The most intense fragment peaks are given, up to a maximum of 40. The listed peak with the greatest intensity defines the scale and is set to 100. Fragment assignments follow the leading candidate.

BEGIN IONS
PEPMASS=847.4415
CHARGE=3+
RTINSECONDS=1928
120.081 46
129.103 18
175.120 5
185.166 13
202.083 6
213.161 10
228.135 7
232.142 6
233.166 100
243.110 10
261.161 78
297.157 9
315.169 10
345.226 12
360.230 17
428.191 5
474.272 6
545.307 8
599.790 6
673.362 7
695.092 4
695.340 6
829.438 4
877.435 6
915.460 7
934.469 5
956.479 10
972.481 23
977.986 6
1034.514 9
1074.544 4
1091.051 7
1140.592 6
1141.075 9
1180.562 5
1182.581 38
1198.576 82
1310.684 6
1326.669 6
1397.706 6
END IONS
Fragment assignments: 233.17 a2; 1198.58 y11; 261.16 b2; 120.08 imm F; 972.48 y9; 360.23 b3; 185.17 int(IV-CO); 345.23 y3; 315.17 int(LNS); 213.16 int(IV); 243.11 int(NQ); 1034.51 y19^2; 297.16 int(LNS-H2O); 545.31 y5; 228.14 int(LN); 673.36 y6; 1091.05 y20^2; 915.46 y8; 1326.67 y12; 474.27 y4; 599.79 y11^2; 1140.59 y21^2; 1397.71 y13; 232.14 y2; 877.44 y16^2; 202.08 int(NS); 1180.56 y11-H2O; 175.12 y1; 428.19 int(NQNA)
Proposed sequence: FIVLNSLNQNAKPEGP(+15.99)EQAELGR [70%]

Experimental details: Material from Homo sapiens was analysed. Conditions of this sample: material: BCL6 immunocomplex gel band; extract: BCL6 immunoprecipitation, in-gel trypsin digest; treatment: bait: BCL6. Peptides were generated by digestion with trypsin. The instrument was Orbitrap Fusion Lumos, and the fragmentation method was HCD.